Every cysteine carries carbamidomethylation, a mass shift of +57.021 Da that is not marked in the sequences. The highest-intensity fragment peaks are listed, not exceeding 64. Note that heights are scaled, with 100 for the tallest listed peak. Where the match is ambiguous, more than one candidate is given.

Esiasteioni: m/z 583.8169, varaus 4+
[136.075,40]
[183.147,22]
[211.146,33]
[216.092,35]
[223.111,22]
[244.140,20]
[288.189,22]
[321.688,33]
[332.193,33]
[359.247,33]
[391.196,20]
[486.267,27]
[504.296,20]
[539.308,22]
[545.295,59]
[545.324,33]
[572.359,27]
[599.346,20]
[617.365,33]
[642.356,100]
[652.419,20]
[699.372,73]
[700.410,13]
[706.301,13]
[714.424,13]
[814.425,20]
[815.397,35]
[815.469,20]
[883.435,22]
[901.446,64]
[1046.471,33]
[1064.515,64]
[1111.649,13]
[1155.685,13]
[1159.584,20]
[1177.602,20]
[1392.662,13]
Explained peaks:
359.247 y3 +ALR
545.295 y5 +GE
642.356 y6 +P
321.688 y6++
699.372 y7 +G
814.425 y8 +D
901.446 y9 +S
1064.515 y10 +Y
1177.602 y11 +I
1392.662 y13 +SQ
391.196 b4
617.365 b6 +LL
714.424 b7 +P
1155.685 b11
883.435 y9-H2O
1046.471 y10-H2O
1159.584 y11-H2O
486.267 b5-H2O
599.346 b6-H2O
211.146 internal LP
136.075 Y immonium
Likeliest peptide: TAAFLLPILSQIYSDGPGEALR (firm)
Chemical formula: C107H170N26O32
Mass error: -3.8 ppm
Explained intensity: 67%
Bond coverage: 12 of 21
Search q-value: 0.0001
Taxon: Homo sapiens
Neutral mass: 2331.238 Da

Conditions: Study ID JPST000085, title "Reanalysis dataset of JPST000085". Source organism: Homo sapiens. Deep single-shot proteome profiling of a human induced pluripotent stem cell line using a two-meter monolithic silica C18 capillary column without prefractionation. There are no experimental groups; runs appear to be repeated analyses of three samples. Sample details: strain: 585A1 induced pluripotent stem cell line; material: cells. Protease for the digest: trypsin. Instrument of acquisition: TripleTOF 5600.